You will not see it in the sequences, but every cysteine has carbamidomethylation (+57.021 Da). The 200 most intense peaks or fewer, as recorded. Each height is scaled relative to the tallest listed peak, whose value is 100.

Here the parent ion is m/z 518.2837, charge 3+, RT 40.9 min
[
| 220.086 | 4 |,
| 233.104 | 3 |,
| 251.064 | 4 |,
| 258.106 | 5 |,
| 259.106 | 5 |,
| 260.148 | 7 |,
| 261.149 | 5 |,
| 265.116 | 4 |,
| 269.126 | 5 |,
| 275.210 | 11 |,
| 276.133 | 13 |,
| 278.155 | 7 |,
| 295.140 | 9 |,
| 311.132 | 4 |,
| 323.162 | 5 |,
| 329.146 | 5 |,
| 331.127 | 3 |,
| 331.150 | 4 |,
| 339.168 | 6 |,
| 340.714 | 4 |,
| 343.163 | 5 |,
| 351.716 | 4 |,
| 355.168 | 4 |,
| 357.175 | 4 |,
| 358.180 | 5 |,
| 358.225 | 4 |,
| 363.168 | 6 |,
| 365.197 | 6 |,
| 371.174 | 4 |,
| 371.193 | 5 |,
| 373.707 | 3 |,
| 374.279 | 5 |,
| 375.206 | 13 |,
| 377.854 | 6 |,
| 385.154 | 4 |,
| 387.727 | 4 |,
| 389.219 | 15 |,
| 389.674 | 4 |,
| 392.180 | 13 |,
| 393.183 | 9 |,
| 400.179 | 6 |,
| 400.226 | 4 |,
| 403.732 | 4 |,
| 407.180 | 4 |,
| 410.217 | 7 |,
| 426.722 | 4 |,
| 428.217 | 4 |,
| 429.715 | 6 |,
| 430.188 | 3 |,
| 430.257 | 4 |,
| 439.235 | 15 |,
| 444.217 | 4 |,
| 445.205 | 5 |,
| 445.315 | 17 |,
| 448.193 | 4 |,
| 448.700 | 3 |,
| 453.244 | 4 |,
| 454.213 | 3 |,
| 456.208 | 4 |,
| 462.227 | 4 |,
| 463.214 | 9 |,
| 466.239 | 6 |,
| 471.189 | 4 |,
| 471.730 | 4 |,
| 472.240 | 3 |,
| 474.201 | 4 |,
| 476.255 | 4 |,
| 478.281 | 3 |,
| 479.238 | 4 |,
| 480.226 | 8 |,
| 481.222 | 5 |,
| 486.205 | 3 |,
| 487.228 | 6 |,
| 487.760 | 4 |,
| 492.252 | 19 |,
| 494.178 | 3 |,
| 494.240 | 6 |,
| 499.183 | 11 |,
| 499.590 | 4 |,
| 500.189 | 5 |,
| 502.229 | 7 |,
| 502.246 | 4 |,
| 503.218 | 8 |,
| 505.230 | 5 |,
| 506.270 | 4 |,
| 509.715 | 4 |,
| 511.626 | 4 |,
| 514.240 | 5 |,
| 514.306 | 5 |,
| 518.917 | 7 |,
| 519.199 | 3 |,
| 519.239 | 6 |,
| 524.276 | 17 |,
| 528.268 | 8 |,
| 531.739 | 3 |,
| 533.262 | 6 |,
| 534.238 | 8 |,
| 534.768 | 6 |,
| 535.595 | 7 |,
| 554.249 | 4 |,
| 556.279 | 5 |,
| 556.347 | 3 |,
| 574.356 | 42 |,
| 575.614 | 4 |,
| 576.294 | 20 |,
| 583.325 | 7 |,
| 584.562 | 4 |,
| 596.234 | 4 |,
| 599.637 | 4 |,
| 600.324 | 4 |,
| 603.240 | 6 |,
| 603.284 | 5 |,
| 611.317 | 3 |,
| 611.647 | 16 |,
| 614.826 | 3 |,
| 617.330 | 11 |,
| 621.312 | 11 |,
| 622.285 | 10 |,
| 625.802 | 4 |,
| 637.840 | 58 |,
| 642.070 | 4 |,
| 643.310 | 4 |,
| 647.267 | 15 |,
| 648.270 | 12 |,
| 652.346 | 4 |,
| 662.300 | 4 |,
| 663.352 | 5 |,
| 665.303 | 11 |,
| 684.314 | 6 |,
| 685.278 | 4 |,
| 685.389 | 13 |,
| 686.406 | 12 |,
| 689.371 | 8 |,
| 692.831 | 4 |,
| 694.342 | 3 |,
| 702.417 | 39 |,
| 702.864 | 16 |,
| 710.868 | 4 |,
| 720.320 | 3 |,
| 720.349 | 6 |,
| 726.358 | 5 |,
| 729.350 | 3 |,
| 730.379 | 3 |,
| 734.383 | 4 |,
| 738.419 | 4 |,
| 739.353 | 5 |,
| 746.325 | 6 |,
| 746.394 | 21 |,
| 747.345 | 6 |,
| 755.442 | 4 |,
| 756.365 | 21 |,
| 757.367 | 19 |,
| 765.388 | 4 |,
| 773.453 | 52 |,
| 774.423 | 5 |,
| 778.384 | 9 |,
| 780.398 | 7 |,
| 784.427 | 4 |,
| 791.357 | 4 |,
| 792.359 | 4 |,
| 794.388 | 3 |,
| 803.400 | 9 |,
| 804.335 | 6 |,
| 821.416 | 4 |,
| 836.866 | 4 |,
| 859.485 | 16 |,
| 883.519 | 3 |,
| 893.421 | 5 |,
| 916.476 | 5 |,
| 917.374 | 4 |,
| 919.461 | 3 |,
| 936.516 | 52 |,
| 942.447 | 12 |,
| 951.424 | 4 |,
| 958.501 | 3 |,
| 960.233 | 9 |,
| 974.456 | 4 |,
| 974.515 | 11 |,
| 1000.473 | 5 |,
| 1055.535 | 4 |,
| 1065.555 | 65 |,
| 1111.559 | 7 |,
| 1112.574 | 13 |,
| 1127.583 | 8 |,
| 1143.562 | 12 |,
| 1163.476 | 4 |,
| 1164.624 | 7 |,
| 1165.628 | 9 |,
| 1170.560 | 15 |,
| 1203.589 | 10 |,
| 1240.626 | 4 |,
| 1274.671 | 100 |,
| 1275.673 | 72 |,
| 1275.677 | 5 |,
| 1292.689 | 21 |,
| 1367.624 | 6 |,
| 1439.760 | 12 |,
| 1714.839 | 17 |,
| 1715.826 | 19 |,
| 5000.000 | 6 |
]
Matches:
1. LFQVEYAQEAVKK: confident
Calculated mass: 1551.8297 Da
Precursor mass error: -0.3 ppm
Explained intensity: 40%
Fragment assignments: y2 +KK 275.210 | y3 +V 374.279 | y4 +A 445.315 | y5 +E 574.356 | y6 +Q 702.417 | y6++ 351.716 | y7 +A 773.453 | y8 +Y 936.516 | y9 +E 1065.555 | y10 +V 1164.624 | y11 +Q 1292.689 | y12 +F 1439.760 | b3 +LFQ 389.219 | b5 +VE 617.330 | b6 +Y 780.398 | y5-H2O 556.347 | y6-NH3 685.389 | y7-H2O 755.442 | y9-H2O++ 524.276 | y11-H2O 1274.671 | y11-H2O++ 637.840 | internal-FQ 276.133 | internal-AQE 329.146 | internal-QVE-H2O 339.168 | internal-QVE 357.175 | internal-YAQ 363.168 | internal-FQV 375.206 | internal-VEY 392.180 | internal-QEAV 428.217 | y10 13C 1165.628 | y11-H2O 13C 1275.673 | y11-H2O 13C 1275.677

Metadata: The analysed material came from Adineta vaga. Recorded for this sample: material: whole animal soluble protein extract. Digested with trypsin. The instrument in this experiment was timsTOF Pro.